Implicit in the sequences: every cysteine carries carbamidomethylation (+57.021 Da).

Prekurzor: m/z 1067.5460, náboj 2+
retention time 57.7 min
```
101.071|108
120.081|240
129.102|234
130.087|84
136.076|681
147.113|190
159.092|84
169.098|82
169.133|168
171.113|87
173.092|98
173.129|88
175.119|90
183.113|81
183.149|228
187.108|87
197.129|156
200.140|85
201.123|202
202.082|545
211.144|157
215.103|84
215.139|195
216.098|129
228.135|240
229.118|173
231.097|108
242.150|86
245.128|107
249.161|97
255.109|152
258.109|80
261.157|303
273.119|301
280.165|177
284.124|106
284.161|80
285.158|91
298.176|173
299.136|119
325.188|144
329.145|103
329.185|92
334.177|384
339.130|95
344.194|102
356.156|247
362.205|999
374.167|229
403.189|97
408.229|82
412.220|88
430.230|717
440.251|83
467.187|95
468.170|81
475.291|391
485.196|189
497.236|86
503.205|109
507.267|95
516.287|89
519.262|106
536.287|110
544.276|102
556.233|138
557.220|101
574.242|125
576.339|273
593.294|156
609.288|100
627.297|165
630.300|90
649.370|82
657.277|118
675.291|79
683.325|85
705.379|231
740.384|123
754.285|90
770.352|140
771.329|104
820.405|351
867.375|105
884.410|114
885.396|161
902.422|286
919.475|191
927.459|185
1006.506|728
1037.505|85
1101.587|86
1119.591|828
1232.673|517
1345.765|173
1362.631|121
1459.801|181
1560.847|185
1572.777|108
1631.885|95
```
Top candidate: NSATEATNLILSVDETITNK
Match confidence: confident
Runners-up: none
Molecular formula: C89H152N24O36; Precursor mass error: -1.2 ppm; Share of listed intensity explained: 63%; Bonds covered: 18 of 19; Protein match: T-complex protein 1 subunit eta (CCT7, P42943); Protein positions: 508-527; Stretches of unproven order: N1-S2
Fragment assignments:
129.102,y1-H2O
130.087,y1-NH3
147.113,y1
169.098,SV-H2O internal
173.092,AT internal
173.129,LS-CO internal
183.113,LS-H2O internal
187.108,SV internal
197.129,TI-H2O internal
200.140,NL-CO internal
201.123,LS internal
202.082,b2
215.103,VD internal
215.139,TI internal
216.098,TN internal
228.135,NL internal
231.097,TE internal
255.109,b3-H2O
261.157,y2
273.119,b3
344.194,y3-H2O
356.156,b4-H2O
362.205,y3
374.167,b4
430.230,TITN internal
475.291,y4
485.196,b5-H2O
503.205,b5
556.233,b6-H2O
557.220,b6-NH3
574.242,b6
576.339,y5
675.291,b7
705.379,y6
771.329,b8-H2O
820.405,y7
884.410,b9-H2O
885.396,b9-NH3
902.422,b9
919.475,y8
1006.506,y9
1101.587,y10-H2O
1119.591,y10
1232.673,y11
1345.765,y12
1459.801,y13
1560.847,y14
1631.885,y15

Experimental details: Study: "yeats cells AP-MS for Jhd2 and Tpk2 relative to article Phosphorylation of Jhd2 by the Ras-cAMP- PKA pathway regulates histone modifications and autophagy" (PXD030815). The biological material was derived from Saccharomyces cerevisiae. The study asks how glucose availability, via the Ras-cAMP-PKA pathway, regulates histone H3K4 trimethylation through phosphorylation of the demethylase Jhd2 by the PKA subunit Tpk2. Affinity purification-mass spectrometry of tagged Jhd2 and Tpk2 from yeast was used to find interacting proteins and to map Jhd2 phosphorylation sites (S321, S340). Experimental condition: material: affinity-purified protein complexes from cell lysate; medium: YPD rich medium; time: grown to OD600 1.0; extract: anti-FLAG or IgG bead affinity purification, on-bead trypsin digest. Proteins were subjected to digestion with trypsin. MS instrument: Q Exactive HF | fragmentation: HCD.